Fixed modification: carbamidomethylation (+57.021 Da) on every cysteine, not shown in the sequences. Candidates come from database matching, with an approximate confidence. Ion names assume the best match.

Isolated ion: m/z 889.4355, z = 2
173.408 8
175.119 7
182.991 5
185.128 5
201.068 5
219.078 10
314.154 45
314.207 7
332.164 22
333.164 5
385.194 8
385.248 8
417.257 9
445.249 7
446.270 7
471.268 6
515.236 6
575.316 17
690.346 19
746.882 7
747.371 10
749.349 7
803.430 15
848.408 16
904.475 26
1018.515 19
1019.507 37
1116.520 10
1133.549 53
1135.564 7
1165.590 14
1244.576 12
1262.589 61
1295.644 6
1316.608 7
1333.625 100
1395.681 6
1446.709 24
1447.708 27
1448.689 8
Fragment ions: 175.119 is y1 +R; 446.270 is y4 +ATV; 575.316 is y5 +E; 690.346 is y6 +D; 803.430 is y7 +L; 904.475 is y8 +T; 1019.507 is y9 +D; 1133.549 is y10 +N; 1262.589 is y11 +E; 1333.625 is y12 +A; 1446.709 is y13 +L; 219.078 is b2 +MS; 332.164 is b3 +I; 445.249 is b4 +L; 1116.520 is y10-NH3; 1244.576 is y11-H2O; 1316.608 is y12-NH3; 201.068 is b2-H2O; 314.154 is b3-H2O; 417.257 is a4; 185.128 is internal LA; 314.207 is internal SIL; 385.248 is internal SILA; 1447.708 is y13 isotope
Sequences that fit:
* MSILAENDTLDEATVR: very high, 99%
Precursor error: +0.0 ppm
Cleavages seen: 12 of 15
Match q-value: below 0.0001
Source protein: Carbon monoxide dehydrogenase small chain (coxS, A0A0D8FWN7)
Location: 111-126
Organism: Ferrimicrobium acidiphilum
Precursor neutral mass: 1776.856 Da
Residues whose order the peaks leave open: M1-S2, A13-V15

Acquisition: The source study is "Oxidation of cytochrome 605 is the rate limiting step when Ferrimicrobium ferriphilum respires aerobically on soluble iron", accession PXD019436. The sample comes from Ferrimicrobium acidiphilum DSM 19497. Proteolysis: trypsin. MS instrument: Orbitrap Fusion | fragmentation: HCD.